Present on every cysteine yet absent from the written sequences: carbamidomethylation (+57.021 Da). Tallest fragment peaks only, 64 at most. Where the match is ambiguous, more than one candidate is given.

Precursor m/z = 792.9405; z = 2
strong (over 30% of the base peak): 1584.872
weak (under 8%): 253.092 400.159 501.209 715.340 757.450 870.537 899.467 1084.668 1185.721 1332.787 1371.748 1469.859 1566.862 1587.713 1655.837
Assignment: DHFTK[hydroxyisobutyryl]LAVEAVLR
How sure: 90%
Modified residues: hydroxyisobutyrylation on K5
Elemental formula: C72H117N19O21
Mass error: -0.4 ppm
Explained intensity: 91%
Backbone bonds with an ion: 7 of 12
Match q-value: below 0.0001
Protein's organism: Mus musculus
Precursor neutral mass: 1583.866 Da
Explained peaks: 253.09 b2, 400.16 b3, 501.21 b4, 715.34 b5, 757.45 y7, 870.54 y8, 899.47 b7, 1084.67 y9, 1185.72 y10, 1332.79 y11, 1469.86 y12, 1584.87 p

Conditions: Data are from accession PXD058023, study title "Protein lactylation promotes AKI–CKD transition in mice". The sample material stems from Mus musculus. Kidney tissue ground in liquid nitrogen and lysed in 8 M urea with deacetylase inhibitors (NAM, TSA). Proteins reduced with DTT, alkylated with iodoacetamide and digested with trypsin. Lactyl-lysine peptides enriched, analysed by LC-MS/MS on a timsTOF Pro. Sample conditions: material: kidney. Digestion was done with trypsin. Data acquired on timsTOF Pro. Note that fragments of known charge are reported as if singly charged.